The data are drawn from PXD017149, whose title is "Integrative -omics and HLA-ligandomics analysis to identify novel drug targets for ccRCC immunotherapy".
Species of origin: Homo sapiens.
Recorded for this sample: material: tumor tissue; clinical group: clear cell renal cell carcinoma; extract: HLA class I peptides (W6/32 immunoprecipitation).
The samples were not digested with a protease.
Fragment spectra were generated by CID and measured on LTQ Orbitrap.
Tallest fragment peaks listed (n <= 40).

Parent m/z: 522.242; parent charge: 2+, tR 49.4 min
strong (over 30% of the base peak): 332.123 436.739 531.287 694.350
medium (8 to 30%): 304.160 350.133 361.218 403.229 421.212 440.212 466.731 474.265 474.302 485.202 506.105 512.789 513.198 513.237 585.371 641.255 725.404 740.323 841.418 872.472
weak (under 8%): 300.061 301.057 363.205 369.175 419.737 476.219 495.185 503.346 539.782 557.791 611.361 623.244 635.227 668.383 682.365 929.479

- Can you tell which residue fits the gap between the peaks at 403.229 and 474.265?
  Difference 71.036, in line with alanine (A) (residue mass 71.037).

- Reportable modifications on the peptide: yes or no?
  No modifications to list.

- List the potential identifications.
  DSFYGAVER
Certainty: secure, 99%

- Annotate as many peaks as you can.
  y5 531.287 | y6 694.350 | b3-H2O 332.123 | y7 841.418 | y7 2+ 421.212 | b4 513.198 | y3 403.229 | precursor-H2O 2+ 513.237 | b3 350.133 | y2 304.160 | y4 474.265 | a4 485.202 | b7 740.323 | b6 641.255 | b4-H2O 495.185 | b6-H2O 623.244

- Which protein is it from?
  SH3 domain-binding protein 2 (SH3BP2, P78314), residues 150 to 158.

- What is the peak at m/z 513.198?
  m/z: 513.198 | Ion: b4 | Description: the first 4 residues (DSFY), charge 1+